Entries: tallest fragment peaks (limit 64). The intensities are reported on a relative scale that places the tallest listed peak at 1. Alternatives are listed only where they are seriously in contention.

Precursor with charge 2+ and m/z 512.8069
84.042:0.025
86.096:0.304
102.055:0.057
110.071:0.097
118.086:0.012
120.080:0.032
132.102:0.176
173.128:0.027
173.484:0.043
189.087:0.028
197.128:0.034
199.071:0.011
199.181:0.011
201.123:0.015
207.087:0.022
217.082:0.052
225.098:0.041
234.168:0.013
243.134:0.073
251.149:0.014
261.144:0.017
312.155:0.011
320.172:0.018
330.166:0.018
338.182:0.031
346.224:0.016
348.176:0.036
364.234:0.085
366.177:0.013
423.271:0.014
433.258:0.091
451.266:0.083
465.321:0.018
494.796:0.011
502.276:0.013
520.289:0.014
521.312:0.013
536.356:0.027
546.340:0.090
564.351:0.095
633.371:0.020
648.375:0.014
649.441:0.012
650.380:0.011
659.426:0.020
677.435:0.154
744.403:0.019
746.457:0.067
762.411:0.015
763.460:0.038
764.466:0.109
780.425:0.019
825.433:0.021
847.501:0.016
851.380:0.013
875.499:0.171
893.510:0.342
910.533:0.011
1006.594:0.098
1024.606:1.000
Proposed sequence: LLHSILSEL
Posterior probability: 99%
Chemical formula: C47H81N11O14
Error: +2.7 ppm
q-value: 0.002
Source protein: Little elongation complex subunit 1 (ICE1, Q9Y2F5)
Protein positions: 1970-1978
Measured neutral mass: 1023.599 Da
Residues the ladder does not order: L1-H3
Annotated peaks:
L/I immonium 86.096
E immonium 102.055
H immonium 110.071
y1 132.102
internal-SI-CO 173.128
internal-SE-CO 189.087
internal-SE-H2O 199.071
a2 199.181
internal-SI 201.123
internal-HS-H2O 207.087
internal-SE 217.082
internal-HS 225.098
y2-H2O 243.134
internal-LH 251.149
y2 261.144
internal-LHS-H2O 320.172
y3-H2O 330.166
internal-LHS 338.182
b3-H2O 346.224
y3 348.176
b3 364.234
a4 423.271
b4-H2O 433.258
b4 451.266
a5 536.356
b5-H2O 546.340
b5 564.351
a6 649.441
b6-H2O 659.426
b6 677.435
b7-H2O 746.457
b7 764.466
y7-H2O 780.425
b8-H2O 875.499
b8 893.510
parent 1024.606

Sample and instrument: Material from Homo sapiens was analysed. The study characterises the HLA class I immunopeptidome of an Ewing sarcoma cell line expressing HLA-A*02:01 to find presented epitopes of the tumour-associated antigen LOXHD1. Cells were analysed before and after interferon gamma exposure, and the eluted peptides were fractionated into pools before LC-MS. Recorded for this sample: run type: fraction series; strain: SK-N-MC expressing HLA-A*02:01; material: cells; health: Ewing sarcoma; treatment: untreated; extract: HLA class I peptides (bb7.2 immunoprecipitation); fraction: 8. Undigested sample; no protease applied. The spectra were recorded on Orbitrap Fusion.